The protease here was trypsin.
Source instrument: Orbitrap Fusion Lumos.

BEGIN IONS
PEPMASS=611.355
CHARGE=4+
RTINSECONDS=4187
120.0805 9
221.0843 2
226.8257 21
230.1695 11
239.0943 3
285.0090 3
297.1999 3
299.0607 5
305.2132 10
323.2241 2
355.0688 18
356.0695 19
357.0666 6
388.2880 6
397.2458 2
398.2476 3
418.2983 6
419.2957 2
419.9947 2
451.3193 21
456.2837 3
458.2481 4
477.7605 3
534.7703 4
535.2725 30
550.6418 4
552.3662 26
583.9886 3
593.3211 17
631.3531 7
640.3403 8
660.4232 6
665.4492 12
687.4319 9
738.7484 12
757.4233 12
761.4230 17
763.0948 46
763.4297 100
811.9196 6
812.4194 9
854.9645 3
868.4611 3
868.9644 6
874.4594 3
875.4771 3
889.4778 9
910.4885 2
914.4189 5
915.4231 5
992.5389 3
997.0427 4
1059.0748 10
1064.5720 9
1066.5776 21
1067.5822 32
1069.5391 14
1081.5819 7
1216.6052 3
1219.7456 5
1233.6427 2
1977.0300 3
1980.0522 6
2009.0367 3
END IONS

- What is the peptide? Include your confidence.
  1. [+304.2071]-RGMTGFDFK[+304.2071]EITK[+304.2071]: confident, 99%

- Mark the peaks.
  Imm-F at 120.0805; intact tag at 305.2132; y1 at 451.3193; b6++ at 477.7605; b7++ at 535.2725; y2 at 552.3662; b10+++ at 593.3211; y3 at 665.4492; y6++ at 687.4319; b10++ at 889.4778; b7 at 1069.5391; b8 at 1216.6052

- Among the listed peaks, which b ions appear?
  b6, b7, b8 and b10.

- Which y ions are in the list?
  y1, y2, y3 and y6.